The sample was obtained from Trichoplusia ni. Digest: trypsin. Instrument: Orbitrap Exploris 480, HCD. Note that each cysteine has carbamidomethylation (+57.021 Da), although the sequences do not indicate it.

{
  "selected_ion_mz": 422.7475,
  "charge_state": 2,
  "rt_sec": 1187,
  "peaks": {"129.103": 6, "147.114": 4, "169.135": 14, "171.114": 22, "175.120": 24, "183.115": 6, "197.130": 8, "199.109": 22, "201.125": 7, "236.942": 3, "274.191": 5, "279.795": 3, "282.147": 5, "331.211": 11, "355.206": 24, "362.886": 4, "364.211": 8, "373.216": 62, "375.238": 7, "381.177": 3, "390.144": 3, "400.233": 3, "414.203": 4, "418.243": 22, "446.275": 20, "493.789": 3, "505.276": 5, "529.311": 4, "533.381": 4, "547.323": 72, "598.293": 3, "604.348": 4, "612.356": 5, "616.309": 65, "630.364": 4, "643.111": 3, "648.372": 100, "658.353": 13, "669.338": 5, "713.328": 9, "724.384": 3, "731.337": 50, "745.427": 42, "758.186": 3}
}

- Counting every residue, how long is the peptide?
  Residues: 8.

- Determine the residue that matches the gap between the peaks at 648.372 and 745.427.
  Observed 97.055, residue mass 97.053, matched to proline (P).

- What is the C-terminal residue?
  Arginine, i.e. R.

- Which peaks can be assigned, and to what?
  y(6) (648.37); y(5) (547.32); y(7) 2+ (373.22); y(7) (745.43); y(1) (175.12); int PT-CO (171.11); int PT (199.11); y(4) (446.28); a(2) (169.14); b(2) (197.13); y(7)-H2O 2+ (364.21); int TV (201.13); y(3) (375.24); int TV-H2O (183.12); y(2) (274.19); y(5)-H2O (529.31); y(6)-H2O (630.36)

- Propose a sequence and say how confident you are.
  VPTTATVR 0.99

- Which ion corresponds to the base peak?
  m/z 648.372, ion y(6), the last 6 residues (TTATVR), charge 1+.

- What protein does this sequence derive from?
  ubiquitinyl hydrolase 1 (LOC113492721, A0A7E5VD15), residues 1232 to 1239.

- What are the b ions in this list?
  b2.